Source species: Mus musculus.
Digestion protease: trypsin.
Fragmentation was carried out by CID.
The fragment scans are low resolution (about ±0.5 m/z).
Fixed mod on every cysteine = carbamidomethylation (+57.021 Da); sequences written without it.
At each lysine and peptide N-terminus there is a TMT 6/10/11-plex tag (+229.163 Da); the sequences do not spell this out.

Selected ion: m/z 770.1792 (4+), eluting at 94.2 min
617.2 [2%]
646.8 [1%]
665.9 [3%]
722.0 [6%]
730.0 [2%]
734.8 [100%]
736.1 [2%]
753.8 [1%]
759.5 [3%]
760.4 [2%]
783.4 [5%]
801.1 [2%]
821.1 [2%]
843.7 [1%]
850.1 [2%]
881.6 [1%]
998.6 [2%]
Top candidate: LVTFLQHQQREEEAGPALALSLIER, probability 90%
Modifications: only the fixed ones; Molecular formula: C134[13C]4H226N37[15N]O41; Calculated monoisotopic mass: 3076.6872 Da; Cleavages seen: 5 of 24; From protein: 1-phosphatidylinositol 4,5-bisphosphate phosphodiesterase delta-1 (Plcd1, Q8R3B1); Residues: 233-257; Residues the ladder does not order: L1-E11, E12-G15, P16-A17, L18-A19, L20-S21, L22-R25
Peaks accounted for: 734.8 -> y_14++, 722.0 -> b_17+++, 665.9 -> b_15+++, 850.1 -> b_21+++, 730.0 -> y_6, 998.6 -> b_15++